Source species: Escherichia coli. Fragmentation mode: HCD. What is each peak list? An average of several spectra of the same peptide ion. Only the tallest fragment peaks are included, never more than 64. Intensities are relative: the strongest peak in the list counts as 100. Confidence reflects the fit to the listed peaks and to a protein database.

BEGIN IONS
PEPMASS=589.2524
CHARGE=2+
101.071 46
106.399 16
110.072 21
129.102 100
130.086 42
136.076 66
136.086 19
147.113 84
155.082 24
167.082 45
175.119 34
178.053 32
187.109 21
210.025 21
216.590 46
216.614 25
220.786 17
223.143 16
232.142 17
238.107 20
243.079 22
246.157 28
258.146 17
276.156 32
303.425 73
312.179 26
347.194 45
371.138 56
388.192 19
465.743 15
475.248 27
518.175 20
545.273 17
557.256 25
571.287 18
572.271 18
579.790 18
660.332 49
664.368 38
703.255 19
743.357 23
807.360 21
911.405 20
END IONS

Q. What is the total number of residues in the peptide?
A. Length: 10 residues.

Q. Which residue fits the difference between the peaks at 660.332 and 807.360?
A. They sit 147.028 apart, and that matches methionine (M) with oxidation (residue mass 147.035).

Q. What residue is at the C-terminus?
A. Lysine, symbol K.

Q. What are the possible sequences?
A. Q(pyro)MQM(ox)NAQAEK
Estimated probability: 0.99

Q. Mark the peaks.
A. 147.113: y1 | 276.156: y2 | 347.194: y3 | 475.248: y4 | 660.332: y6 | 807.360: y7 | 243.079: b2 | 371.138: b3 | 518.175: b4 | 703.255: b6 | 129.102: y1-H2O | 130.086: y1-NH3 | 258.146: y2-H2O | 557.256: precursor-CH4SO++ | 101.071: imm Q